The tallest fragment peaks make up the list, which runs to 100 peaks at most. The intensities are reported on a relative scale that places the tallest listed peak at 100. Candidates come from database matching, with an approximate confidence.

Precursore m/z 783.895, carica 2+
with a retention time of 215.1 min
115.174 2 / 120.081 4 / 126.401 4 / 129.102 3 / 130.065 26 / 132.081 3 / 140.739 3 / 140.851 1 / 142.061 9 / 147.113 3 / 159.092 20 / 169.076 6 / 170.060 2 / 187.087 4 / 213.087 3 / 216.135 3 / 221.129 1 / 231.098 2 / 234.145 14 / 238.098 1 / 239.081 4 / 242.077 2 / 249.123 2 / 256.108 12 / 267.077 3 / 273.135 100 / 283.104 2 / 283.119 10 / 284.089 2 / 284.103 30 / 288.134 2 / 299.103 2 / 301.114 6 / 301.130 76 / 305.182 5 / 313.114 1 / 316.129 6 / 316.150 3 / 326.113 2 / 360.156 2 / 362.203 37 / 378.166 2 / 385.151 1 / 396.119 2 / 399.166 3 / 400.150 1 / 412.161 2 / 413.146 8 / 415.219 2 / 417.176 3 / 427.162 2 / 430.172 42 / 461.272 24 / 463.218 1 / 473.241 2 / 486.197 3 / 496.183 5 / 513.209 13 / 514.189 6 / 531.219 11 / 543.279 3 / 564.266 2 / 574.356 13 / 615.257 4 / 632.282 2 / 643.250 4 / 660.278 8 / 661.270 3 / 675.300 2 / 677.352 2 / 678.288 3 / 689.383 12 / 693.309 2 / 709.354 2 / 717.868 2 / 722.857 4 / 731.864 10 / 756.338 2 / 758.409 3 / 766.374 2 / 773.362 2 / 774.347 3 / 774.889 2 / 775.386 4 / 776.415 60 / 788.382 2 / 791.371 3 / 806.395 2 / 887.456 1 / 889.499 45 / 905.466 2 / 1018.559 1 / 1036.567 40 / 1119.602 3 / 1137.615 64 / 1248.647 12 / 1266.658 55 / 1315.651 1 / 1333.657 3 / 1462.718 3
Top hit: NWETFISDIVGASK
Confidence: 0.99
Mods: none
Intensity explained: 82%
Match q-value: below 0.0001
Protein: Exportin-1 (emb, Q9TVM2)
Location: 142-155
Protein's organism: Drosophila melanogaster
Ions assigned: 147.113 y1, 234.145 y2, 305.182 y3, 362.203 y4, 461.272 y5, 574.356 y6, 689.383 y7, 776.415 y8, 889.499 y9, 1036.567 y10, 1137.615 y11, 1266.658 y12, 301.130 b2, 430.172 b3, 531.219 b4, 678.288 b5, 791.371 b6, 129.102 y1-H2O, 216.135 y2-H2O, 758.409 y8-H2O, 1018.559 y10-H2O, 1119.602 y11-H2O, 1248.647 y12-H2O, 717.868 y13-H2O++, 283.119 b2-H2O, 284.103 b2-NH3, 412.161 b3-H2O, 413.146 b3-NH3, 513.209 b4-H2O, 514.189 b4-NH3, 660.278 b5-H2O, 773.362 b6-H2O, 774.347 b6-NH3, 273.135 a2, 774.889 precursor-H2O++, 775.386 precursor-NH3++, 213.087 int ET-H2O, 221.129 int TF-CO, 231.098 int ET, 249.123 int TF, 288.134 int WE-CO, 316.129 int WE, 316.150 int ISD, 360.156 int ETF-H2O, 378.166 int ETF, 399.166 int WET-H2O, 415.219 int SDIV, 417.176 int WET, 463.218 int FISD, 120.081 imm F, 159.092 imm W

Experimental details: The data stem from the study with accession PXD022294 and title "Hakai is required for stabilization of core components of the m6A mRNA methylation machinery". Sample: Drosophila melanogaster. Sample conditions: strain: S2R+; material: cells; genotype: control knockdown (lacZ dsRNA). Digestion of the proteins employed trypsin. Instrument: Q Exactive Plus (fragmentation by HCD).